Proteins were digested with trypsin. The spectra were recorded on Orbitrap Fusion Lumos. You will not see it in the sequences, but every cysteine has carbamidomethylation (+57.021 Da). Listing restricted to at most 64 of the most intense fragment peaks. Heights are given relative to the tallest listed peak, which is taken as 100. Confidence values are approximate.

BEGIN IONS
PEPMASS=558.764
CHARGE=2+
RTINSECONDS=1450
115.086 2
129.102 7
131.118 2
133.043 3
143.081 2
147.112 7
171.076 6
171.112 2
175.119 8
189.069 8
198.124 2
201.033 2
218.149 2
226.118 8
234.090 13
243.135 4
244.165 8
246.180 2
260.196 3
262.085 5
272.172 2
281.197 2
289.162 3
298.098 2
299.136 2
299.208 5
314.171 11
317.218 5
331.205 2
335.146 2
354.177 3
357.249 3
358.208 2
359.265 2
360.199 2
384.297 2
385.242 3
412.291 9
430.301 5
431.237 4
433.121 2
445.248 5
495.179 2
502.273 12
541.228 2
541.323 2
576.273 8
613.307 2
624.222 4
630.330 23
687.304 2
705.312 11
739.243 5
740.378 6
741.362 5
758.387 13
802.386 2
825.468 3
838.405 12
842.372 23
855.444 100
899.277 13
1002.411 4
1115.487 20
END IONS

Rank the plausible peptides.
  CTPQQAANAR, probability 99%

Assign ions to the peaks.
y(1) (175.119); y(3) (360.199); y(4) (431.237); y(5) (502.273); y(6) (630.330); y(7) (758.387); y(8) (855.444); b(2) (262.085); y(6)-NH3 (613.307); y(7)-NH3 (741.362); a(1) (133.043); a(2) (234.090); AA-CO internal (115.086); AA internal (143.081); PQ-CO internal (198.124); PQ internal (226.118); PQQ internal (354.177)
Apparently also in the isolation window: LCHEASENR (2+, m/z 558.25): y(2) (289.162); y(5) (576.273); y(6) (705.312); y(7) (842.372); y(8) (1002.411)